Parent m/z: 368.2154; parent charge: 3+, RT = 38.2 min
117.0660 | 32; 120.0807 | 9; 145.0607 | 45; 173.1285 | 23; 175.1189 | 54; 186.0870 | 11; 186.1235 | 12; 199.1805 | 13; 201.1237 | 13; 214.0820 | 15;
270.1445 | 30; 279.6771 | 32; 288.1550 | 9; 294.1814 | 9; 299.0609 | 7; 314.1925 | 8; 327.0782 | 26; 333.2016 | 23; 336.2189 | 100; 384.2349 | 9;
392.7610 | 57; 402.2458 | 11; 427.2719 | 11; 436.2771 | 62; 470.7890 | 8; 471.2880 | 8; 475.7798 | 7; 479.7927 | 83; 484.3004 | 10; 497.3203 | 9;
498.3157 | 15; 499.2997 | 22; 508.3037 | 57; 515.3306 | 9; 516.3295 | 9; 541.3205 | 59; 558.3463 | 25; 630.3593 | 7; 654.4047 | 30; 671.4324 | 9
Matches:
1. SGSSLLGGLRR, probability 0.99
PTMs: none
Calculated monoisotopic mass: 1101.6255 Da
Mass error: -1.0 ppm
Bonds covered: 7 of 10
Protein: Trafficking kinesin-binding protein 2 (TRAK2, O60296)
Position in protein: 876-886
Protein's organism: Homo sapiens
Residues whose order the peaks leave open: G7-R10
Peaks accounted for:
y1: 175.1189
y5: 558.3463
y5²⁺: 279.6771
y6: 671.4324
y6²⁺: 336.2189
y7²⁺: 392.7610
y8²⁺: 436.2771
y9²⁺: 479.7927
y10²⁺: 508.3037
b2: 145.0607
y2-NH3: 314.1925
y4-NH3: 484.3004
y5-NH3: 541.3205
y6-NH3: 654.4047
y9-H2O²⁺: 470.7890
y10-H2O²⁺: 499.2997
b3-H2O: 214.0820
a2: 117.0660
int(SL-CO): 173.1285
int(SL): 201.1237
int(SSL-H2O): 270.1445
int(SSL): 288.1550
int(GGLR): 384.2349
y9-H2O²⁺+i: 471.2880

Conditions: The sample was sourced from Homo sapiens. Acquired with HCD fragmentation.